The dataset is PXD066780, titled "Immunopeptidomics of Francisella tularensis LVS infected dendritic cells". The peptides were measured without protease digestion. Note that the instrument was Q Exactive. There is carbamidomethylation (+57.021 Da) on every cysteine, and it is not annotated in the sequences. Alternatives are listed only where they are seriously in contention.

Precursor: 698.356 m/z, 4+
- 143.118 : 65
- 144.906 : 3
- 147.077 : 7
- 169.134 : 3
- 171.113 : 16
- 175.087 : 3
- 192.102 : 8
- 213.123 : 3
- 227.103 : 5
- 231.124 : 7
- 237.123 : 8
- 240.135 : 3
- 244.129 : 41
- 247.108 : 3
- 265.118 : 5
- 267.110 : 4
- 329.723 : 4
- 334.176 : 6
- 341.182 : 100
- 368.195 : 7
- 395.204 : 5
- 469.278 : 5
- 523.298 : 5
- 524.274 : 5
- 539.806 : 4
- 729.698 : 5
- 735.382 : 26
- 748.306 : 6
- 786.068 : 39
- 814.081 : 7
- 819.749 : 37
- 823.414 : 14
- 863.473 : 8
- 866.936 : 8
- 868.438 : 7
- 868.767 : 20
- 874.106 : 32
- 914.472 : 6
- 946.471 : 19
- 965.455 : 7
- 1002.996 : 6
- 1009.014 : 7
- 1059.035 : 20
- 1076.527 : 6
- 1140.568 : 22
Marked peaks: 147.077 is y1 +Q; 244.129 is y2 +P; 341.182 is y3 +P; 469.278 is y4 +K; 735.382 is y6 +HE; 368.195 is y6^2; 863.473 is y7 +K; 786.068 is y20^3; 819.749 is y21^3 +T; 874.106 is y22^3 +Y; 171.113 is b2 +AV; 334.176 is b3 +Y; 227.103 is y2-NH3; 143.118 is a2; 237.123 is internal-YT-CO; 247.108 is internal-YT-H2O; 265.118 is internal-YT; 267.110 is internal-HE; 395.204 is internal-KHE; 523.298 is internal-KHEK
Top hit: AVYTGLNTRSQETYETLKHEKPPQ
Assignment confidence: 0.90
Elemental formula: C122H192N34O41; Intensity explained: 67%; Cleavages seen: 9 of 23; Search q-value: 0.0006; Protein: High affinity immunoglobulin epsilon receptor subunit gamma (Fcer1g, P20491); Location: 63-86; Taxon: Mus musculus; Stretches of unproven order: A1-V2, G5-L17, H19-E20